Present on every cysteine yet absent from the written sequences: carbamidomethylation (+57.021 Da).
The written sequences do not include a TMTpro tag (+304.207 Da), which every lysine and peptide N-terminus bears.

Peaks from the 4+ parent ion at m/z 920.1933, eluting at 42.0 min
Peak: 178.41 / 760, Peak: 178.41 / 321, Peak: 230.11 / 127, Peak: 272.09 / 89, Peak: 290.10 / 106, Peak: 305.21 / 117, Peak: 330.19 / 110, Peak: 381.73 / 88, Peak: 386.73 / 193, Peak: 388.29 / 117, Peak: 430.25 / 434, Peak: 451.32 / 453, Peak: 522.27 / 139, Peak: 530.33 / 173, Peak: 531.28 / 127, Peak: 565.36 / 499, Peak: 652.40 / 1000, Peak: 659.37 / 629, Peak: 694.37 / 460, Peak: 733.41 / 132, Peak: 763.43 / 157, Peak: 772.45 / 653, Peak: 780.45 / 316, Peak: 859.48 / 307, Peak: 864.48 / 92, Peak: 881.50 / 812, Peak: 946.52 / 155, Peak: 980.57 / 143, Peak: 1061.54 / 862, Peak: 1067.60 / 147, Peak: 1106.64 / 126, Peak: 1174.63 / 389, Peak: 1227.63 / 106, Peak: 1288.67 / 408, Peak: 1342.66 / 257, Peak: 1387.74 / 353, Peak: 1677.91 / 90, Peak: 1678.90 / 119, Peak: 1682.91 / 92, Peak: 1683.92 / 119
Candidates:
* PQELSSDLNVGDTSQNSCVDCSVTQSNK: very high
Modifications: only the fixed ones
Calculated monoisotopic mass: 3676.7442 Da
Precursor error: -0.0 ppm
Explained intensity: 72%
Neutral mass: 3676.744 Da
Peak labels: int(TQ) = 230.11; int(SSD-18) = 272.09; int(SSD) = 290.10; cleaved tag = 305.21; y4-18(2+) = 381.73; y1 = 451.32; b2 = 530.33; y2 = 565.36; y3 = 652.40; b3 = 659.37; y4-17 = 763.43; b4 = 772.45; y4 = 780.45; b5 = 859.48; y5-17 = 864.48; y5 = 881.50; b6 = 946.52; y6 = 980.57; b7 = 1061.54; y7 = 1067.60; b8 = 1174.63; y8 = 1227.63; b9 = 1288.67; y9 = 1342.66; b10 = 1387.74

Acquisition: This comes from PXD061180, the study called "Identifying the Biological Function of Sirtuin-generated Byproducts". The sample comes from Homo sapiens. Sample conditions: strain: HCT116; material: cell lysate; extract: soluble fraction after 48-58 °C heat gradient; multiplexed treatments: water control, O-acetyl-ADP-ribose, ADP-ribose, nicotinamide, NAD, AMP (1 mM each). The enzyme used for digestion was trypsin. The instrument in this experiment was Orbitrap Fusion Lumos; ions were fragmented by HCD.